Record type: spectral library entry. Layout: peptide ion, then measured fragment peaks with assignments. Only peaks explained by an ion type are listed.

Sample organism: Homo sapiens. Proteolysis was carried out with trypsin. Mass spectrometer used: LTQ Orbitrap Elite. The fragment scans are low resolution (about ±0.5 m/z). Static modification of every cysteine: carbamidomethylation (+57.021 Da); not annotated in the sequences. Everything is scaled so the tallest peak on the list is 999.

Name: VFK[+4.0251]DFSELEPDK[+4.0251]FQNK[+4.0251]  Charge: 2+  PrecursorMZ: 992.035
- 375.2/63 = y(3)-H2O
- 494.4/184 = b(4)
- 540.3/154 = y(4)
- 641.3/142 = b(5)
- 654.3/66 = y(5)-H2O
- 655.4/88 = y(5)-NH3
- 672.4/364 = y(5)
- 673.4/147 = y(5) M+1
- 728.5/86 = b(6)
- 803.3/100 = y(13)++
- 857.4/162 = b(7)
- 866.5/176 = y(7)-H2O
- 869.2/583 = y(14)++
- 884.5/999 = y(7)
- 885.5/652 = y(7) M+1
- 917.1/259 = b(15)++
- 970.6/305 = b(8)
- 971.5/238 = b(8) M+1
- 983.2/336 = precursor-H2O++
- 1013.5/154 = y(8)
- 1081.5/188 = b(9)-H2O
- 1099.5/665 = b(9)
- 1100.6/486 = b(9) M+1
- 1126.7/266 = y(9)
- 1127.7/186 = y(9) M+1
- 1255.7/102 = y(10)
- 1256.6/93 = y(10) M+1
- 1311.6/289 = b(11)
- 1312.6/214 = b(11) M+1
- 1325.7/85 = y(11)-NH3
- 1342.6/188 = y(11)
- 1343.7/173 = y(11) M+1
- 1443.8/83 = b(12)
- 1444.7/76 = b(12) M+1
- 1489.6/272 = y(12)
- 1490.7/246 = y(12) M+1
- 1572.8/68 = b(13)-H2O
- 1587.8/61 = y(13)-NH3
- 1604.7/188 = y(13)
- 1605.8/136 = y(13) M+1
- 1718.8/163 = b(14)
How sure: confident

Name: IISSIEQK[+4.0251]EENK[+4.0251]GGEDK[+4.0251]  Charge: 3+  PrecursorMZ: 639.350
- 266.2/24 = y(2)
- 564.0/120 = y(15)+++
- 702.0/27 = y(12)++
- 802.0/70 = y(14)++
- 826.0/61 = b(15)++
- 845.7/999 = y(15)++
- 883.5/37 = b(16)++
- 902.2/72 = y(16)++
How sure: confident

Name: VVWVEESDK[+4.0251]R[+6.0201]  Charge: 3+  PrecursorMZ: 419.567
- 171.1/85 = a(2)
- 199.1/85 = b(2)
- 313.2/24 = y(2)
- 371.9/28 = b(6)++
- 387.4/32 = y(6)++
- 436.8/42 = y(7)++
- 497.3/64 = y(4)-H2O
- 498.3/19 = y(4)-H2O M+1
- 529.8/999 = y(8)++
- 579.5/59 = y(9)++
How sure: confident